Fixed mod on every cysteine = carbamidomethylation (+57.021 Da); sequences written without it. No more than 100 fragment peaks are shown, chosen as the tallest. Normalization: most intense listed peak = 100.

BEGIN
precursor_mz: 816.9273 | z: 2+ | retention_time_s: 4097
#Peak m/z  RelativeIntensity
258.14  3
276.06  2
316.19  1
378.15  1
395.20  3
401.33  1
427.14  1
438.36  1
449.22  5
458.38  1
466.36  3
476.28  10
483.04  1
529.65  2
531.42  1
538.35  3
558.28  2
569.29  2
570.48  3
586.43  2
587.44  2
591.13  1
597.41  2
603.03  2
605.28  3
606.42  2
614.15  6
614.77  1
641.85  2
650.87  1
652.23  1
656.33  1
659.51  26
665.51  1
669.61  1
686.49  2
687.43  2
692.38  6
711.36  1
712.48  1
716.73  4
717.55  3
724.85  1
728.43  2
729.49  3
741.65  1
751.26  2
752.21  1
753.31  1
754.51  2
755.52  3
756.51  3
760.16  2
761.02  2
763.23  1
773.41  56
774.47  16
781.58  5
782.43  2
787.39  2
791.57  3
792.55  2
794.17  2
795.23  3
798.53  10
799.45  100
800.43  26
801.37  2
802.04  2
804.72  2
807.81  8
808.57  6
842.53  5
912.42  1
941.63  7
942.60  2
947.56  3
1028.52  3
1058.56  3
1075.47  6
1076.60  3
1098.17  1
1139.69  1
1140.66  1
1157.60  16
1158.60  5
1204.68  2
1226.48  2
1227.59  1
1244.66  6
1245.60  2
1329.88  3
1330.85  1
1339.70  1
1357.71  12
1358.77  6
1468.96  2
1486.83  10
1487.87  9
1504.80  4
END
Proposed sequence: LSDIEQRVSESIEK
ID confidence: confident, 99%
Modified residues: none; Chemical formula: C68H117N19O27; Calculated monoisotopic mass: 1631.8366 Da; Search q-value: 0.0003; From protein: Acetoin:2,6-dichlorophenolindophenol oxidoreductase subunit alpha (acoA, O31404); Residues: 291-304; Precursor neutral mass: 1631.840 Da; Order taken from the database: L1-D3
Fragment annotation:
- y2-H2O, 258.14
- y2, 276.06
- y4, 476.28
- y9²⁺, 538.35
- y5, 605.28
- y11²⁺, 659.51
- y6, 692.38
- y7-H2O, 773.41
- y7-H2O 13C, 774.47
- y7, 791.57
- y7 13C, 792.55
- precursor-H2O²⁺, 807.81
- b7, 842.53
- b8, 941.63
- b8 13C, 942.60
- y8, 947.56
- b9, 1028.52
- y9-NH3, 1058.56
- b10, 1157.60
- b10 13C, 1158.60
- y10, 1204.68
- b11, 1244.66
- b11 13C, 1245.60
- b12, 1357.71
- b12 13C, 1358.77
- b13, 1486.83
- b13 13C, 1487.87

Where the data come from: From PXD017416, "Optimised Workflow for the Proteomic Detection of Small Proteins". The sample was sourced from Bacillus subtilis subsp. subtilis str. 168. Conditions of this sample: strain: 168 trp+; material: cells; extract: Lys-C digest; method: LTQ Orbitrap Elite, CID. Spectra were acquired by CID fragmentation. Fragment masses are of low resolution, good to about 0.5 m/z.